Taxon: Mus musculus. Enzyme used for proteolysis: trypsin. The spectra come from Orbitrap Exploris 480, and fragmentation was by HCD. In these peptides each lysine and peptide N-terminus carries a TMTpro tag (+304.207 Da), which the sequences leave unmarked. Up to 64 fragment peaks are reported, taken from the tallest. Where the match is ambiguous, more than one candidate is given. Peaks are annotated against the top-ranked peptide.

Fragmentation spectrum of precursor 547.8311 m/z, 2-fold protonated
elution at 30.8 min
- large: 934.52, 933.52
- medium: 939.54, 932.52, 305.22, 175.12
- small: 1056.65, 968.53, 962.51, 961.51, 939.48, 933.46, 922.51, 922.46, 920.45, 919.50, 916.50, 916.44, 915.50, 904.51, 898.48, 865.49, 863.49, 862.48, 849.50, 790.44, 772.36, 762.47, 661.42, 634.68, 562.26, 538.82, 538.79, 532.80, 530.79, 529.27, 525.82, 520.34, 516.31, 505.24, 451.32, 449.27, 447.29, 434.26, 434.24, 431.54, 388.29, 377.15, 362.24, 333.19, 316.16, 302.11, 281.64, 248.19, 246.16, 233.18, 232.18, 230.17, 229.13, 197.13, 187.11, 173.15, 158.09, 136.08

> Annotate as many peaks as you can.
158.09 = y1-NH3+, 175.12 = y1+, 229.13 = y2-NH3+, 246.16 = y2+, 305.22 = intact tag, 316.16 = y3-NH3+, 333.19 = y3+, 362.24 = b1+, 434.24 = y4+, 449.27 = b2+, 520.34 = a3+, 538.82 = parent-H2O++, 661.42 = b4+, 762.47 = b5+, 849.50 = b6+

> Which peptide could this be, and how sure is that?
  GSVITSAR - 98%

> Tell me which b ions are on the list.
b1, b2, b4, b5 and b6.

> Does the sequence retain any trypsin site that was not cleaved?
None present.